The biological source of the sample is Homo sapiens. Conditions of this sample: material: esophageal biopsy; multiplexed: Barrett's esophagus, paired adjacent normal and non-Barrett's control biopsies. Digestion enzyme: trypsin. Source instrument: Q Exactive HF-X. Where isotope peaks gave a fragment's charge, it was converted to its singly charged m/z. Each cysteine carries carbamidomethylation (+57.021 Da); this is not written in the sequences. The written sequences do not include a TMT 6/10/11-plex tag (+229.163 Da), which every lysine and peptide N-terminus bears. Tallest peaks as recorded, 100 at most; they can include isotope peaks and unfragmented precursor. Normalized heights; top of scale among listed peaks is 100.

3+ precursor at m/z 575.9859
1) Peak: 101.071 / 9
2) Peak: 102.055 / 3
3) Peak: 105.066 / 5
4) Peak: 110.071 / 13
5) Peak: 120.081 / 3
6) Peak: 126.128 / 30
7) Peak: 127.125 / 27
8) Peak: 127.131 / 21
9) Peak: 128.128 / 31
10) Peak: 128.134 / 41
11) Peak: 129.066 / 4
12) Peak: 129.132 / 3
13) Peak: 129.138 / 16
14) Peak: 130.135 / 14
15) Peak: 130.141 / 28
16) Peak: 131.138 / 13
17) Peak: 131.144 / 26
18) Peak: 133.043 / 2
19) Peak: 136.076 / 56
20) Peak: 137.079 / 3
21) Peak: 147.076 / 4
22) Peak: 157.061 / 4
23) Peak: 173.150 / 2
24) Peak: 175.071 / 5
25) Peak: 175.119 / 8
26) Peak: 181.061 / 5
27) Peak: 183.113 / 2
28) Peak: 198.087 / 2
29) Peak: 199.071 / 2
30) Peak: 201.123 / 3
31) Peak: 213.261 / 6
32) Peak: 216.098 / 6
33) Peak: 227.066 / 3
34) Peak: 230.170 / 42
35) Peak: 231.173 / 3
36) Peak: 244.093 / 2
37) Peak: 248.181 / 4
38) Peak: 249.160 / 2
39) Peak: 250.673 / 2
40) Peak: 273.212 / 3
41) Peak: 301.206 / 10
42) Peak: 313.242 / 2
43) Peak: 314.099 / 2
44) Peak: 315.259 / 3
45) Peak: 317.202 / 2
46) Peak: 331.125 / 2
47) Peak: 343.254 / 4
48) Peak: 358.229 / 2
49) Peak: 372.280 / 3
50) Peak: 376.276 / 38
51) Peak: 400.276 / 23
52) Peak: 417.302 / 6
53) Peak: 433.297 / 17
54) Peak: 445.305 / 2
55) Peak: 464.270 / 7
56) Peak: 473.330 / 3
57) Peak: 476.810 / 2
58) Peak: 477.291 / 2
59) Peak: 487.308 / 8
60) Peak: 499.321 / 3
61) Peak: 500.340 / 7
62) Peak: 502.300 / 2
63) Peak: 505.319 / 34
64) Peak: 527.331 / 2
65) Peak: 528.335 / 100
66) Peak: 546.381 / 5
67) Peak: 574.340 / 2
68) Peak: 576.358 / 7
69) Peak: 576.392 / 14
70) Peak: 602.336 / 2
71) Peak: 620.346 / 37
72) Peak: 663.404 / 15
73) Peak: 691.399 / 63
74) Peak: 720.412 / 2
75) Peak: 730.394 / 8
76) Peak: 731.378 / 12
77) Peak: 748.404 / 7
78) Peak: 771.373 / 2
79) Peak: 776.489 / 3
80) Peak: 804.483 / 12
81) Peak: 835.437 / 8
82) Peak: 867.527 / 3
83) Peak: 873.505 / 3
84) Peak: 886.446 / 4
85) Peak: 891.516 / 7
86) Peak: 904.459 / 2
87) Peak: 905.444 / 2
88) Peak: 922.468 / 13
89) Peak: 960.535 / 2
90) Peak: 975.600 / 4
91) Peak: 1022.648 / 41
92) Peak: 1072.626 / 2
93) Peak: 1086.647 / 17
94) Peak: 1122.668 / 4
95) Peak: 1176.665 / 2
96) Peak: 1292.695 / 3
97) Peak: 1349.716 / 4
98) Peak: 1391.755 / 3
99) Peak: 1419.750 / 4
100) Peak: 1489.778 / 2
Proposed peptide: AVQYLSSQDEK [near certain, 99%]
Mods: only the fixed ones
Elemental formula: C70[13C]8H126N16[15N]2O25
Theoretical neutral mass: 1724.9351 Da
Bonds covered: 10 of 10
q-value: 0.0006
Protein: Plakophilin-1 (PKP1, Q13835)
Identified fragments: 376.276: y1; 505.319: y2; 620.346: y3; 748.404: y4; 835.437: y5; 922.468: y6; 301.206: b1; 400.276: b2; 528.335: b3; 691.399: b4; 804.483: b5; 891.516: b6; 487.308: y2-H2O; 602.336: y3-H2O; 730.394: y4-H2O; 731.378: y4-NH3; 904.459: y6-H2O; 905.444: y6-NH3; 873.505: b6-H2O; 960.535: b7-H2O; 273.212: a1; 372.280: a2; 500.340: a3; 663.404: a4; 776.489: a5; 147.076: int SS-CO; 157.061: int SS-H2O; 175.071: int SS; 183.113: int LS-H2O; 198.087: int SQ-H2O; 201.123: int LS; 216.098: int SQ; 244.093: int QD; 331.125: int SQD; 101.071: immonium Q; 102.055: immonium E; 136.076: immonium Y; 230.170: whole tag; 126.128: tag reporter; 127.125: tag reporter; 127.131: tag reporter; 128.128: tag reporter; 128.134: tag reporter; 129.132: tag reporter; 129.138: tag reporter; 130.135: tag reporter; 130.141: tag reporter; 131.138: tag reporter; 131.144: tag reporter; 137.079: immonium Y isotope; 231.173: whole tag isotope